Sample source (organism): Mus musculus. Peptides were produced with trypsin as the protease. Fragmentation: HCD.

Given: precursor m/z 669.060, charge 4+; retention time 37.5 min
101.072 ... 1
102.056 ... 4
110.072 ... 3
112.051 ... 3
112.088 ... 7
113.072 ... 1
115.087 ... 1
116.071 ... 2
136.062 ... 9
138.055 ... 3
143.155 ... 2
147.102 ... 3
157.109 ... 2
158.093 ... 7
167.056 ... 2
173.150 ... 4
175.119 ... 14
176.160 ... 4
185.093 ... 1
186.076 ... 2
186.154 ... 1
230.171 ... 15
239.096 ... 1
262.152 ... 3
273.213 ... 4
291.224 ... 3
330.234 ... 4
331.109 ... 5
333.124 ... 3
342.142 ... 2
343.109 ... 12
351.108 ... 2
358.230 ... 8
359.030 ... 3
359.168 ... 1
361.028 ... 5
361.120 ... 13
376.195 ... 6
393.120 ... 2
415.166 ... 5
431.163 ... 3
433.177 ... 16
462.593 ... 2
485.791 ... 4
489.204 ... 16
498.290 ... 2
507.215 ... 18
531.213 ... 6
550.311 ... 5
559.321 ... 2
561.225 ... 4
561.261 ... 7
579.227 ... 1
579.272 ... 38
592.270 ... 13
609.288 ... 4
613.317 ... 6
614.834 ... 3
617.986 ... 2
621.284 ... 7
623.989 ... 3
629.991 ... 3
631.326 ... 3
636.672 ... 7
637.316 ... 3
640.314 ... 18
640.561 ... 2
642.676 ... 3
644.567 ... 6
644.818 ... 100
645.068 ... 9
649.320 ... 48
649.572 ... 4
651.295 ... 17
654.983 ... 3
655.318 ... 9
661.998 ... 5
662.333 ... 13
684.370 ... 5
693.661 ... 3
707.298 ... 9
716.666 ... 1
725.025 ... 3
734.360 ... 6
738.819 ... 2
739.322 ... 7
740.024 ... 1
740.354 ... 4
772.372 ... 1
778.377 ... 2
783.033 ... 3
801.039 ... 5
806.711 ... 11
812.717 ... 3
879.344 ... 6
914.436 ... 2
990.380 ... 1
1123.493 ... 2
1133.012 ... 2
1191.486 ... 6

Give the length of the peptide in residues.
19 amino acid residues.

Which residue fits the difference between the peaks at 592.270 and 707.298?
The peaks are 115.028 apart, matching aspartate (D) with residue mass 115.027.

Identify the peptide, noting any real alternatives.
(+229.16)-QAS(+79.97)DK(+229.16)EERPSQGDDSENSR, 99%

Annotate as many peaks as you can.
175.119 y1 | 262.152 y2 | 376.195 y3 | 592.270 y5 | 707.298 y6 | 879.344 y8 | 1191.486 y11 | 738.819 y13++ | 654.983 y15+++ | 358.230 b1 | 157.109 y1-H2O | 158.093 y1-NH3 | 359.168 y3-NH3 | 990.380 y9-NH3 | 498.290 b3-H3PO4 | 613.317 b4-H3PO4 | 485.791 b5-H3PO4++ | 550.311 b6-H3PO4++ | 614.834 b7-H3PO4++ | 330.234 a1 | 644.567 p-H3PO4++++ | 101.072 imm. Q | 102.056 imm. E | 112.088 imm. R-NH3 | 230.171 whole tag

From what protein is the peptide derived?
Afadin (Afdn, Q9QZQ1), residues 179 to 197.